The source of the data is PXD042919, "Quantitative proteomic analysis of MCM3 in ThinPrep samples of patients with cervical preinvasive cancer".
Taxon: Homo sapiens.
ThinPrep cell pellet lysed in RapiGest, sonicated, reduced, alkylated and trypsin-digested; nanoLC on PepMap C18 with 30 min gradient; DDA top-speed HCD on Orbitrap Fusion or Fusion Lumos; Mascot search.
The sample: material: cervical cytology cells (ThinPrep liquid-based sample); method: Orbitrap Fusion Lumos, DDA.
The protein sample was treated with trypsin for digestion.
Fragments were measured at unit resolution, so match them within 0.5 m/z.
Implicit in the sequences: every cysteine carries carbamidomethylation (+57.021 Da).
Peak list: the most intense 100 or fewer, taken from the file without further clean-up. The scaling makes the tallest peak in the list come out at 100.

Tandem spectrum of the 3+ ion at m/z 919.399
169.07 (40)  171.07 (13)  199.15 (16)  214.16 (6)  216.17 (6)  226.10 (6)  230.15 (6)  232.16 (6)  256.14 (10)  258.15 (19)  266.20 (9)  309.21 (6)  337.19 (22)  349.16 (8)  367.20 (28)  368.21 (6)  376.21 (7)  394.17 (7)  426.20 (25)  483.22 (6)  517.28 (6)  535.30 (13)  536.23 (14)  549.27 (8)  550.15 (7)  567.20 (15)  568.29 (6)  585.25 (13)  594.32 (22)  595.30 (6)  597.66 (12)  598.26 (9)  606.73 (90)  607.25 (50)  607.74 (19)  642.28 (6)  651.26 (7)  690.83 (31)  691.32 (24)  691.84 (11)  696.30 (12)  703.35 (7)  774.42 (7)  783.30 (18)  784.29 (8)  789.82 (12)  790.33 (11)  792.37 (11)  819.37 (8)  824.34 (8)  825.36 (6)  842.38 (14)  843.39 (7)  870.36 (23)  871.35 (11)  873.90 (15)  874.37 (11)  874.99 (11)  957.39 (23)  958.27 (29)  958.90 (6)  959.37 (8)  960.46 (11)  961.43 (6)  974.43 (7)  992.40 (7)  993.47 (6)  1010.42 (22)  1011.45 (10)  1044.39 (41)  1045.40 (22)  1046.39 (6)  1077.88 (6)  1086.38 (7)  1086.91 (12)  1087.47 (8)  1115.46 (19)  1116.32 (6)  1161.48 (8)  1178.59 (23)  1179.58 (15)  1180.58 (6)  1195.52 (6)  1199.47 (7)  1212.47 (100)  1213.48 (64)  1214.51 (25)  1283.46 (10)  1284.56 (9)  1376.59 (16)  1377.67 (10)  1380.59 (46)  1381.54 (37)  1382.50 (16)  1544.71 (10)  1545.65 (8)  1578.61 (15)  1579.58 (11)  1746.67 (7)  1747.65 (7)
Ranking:
1. GSSQGPAPCPAPAPTPAPASSSSCCGSGR, probability 0.99
PTMs: only the fixed ones
Elemental formula: C109H174N36O42S3
Calculated monoisotopic mass: 2755.1748 Da
Bond coverage: 15 of 28
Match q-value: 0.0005
From protein: Cysteine-rich C-terminal protein 1 (CRCT1, Q9UGL9)
Location: 16-44
Neutral mass: 2755.175 Da
Residues the ladder does not order: G1-A7, P8-C9, P10-A11, P12-A13, P14-T15, G26-R29
Matched peaks: 1212.47 = y12+ | 606.73 = y12++ | 1213.48 = y12+ M+1 | 1380.59 = y14+ | 1044.39 = y10+ | 1381.54 = y14+ M+1 | 690.83 = y14++ | 958.27 = y20++ | 957.39 = y9+ | 1178.59 = b13+ | 870.36 = y8+ | 1045.40 = y10+ M+1 | 1010.42 = b11+ | 1115.46 = y11+ | 783.30 = y7+ | 1376.59 = b15+ | 1179.58 = b13+ M+1 | 567.20 = b7-H2O+ | 873.90 = y18++ | 1578.61 = y16+ | 536.23 = y5+ | 842.38 = b9+ | 585.25 = b7+ | 696.30 = y6+ | 789.82 = y16++ | 1086.91 = y22++ | 871.35 = y8+ M+1 | 1579.58 = y16+ M+1 | 1011.45 = b11+ M+1 | 1377.67 = b15+ M+1 | 1544.71 = b17+ | 1283.46 = y13+ | 1284.56 = y13+ M+1 | 1545.65 = b17+ M+1 | 784.29 = y7+ M+1 | 824.34 = b9-H2O+ | 992.40 = b11-H2O+ | 1746.67 = y18+ | 376.21 = y4+ | 843.39 = b9+ M+1 | 1747.65 = y18+ M+1 | 1116.32 = y11+ M+1 | 642.28 = y13++ | 1195.52 = y12-NH3+